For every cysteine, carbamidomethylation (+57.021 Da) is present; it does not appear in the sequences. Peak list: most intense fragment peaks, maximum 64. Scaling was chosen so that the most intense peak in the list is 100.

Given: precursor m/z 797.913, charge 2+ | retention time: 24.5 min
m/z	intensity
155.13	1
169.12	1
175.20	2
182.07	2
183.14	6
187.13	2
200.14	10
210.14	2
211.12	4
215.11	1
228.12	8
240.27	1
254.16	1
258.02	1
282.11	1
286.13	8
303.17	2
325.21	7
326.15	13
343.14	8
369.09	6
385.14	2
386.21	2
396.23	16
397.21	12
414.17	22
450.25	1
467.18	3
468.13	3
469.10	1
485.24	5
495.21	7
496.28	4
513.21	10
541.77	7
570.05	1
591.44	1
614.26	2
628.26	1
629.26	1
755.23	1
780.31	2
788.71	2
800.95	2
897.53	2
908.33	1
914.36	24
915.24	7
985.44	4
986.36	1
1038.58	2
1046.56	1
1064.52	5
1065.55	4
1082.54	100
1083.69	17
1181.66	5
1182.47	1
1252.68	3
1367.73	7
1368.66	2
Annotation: y1 175.20 | b2 286.13 | b3-18 396.23 | b3 414.17 | b4-18 467.18 | b4 485.24 | b9-18^2+ 513.21 | y6 780.31 | b8-17 897.53 | b8 914.36 | b8 M+1 915.24 | y10 1181.66 | y10 M+1 1182.47
Possible sequences:
  [Acetyl]-SRKASENVEYTLR, probability 99%
Calculated monoisotopic mass: 1593.8111 Da
Matched intensity: 28%
Source protein: Proton myo-inositol cotransporter (SLC2A13, Q96QE2)
Residues: 2-14
Precursor neutral mass: 1593.811 Da

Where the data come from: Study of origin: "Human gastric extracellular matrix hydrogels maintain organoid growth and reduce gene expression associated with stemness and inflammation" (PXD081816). The sample analysed here came from Homo sapiens. Proteins reduced, alkylated, chloroform/methanol purified, trypsin digested; nanoLC on XSelect CSH C18 with 60 min gradient; Orbitrap Eclipse DDA, Orbitrap MS1 at 120k, HCD ion-trap MS/MS; MaxQuant label-free quantification. Recorded for this sample: clinical group: normal; extract: chloroform/methanol precipitated protein, tryptic digest. The digestion used trypsin. For these measurements the instrument was Orbitrap Eclipse. Fragment tolerance: 0.5 m/z.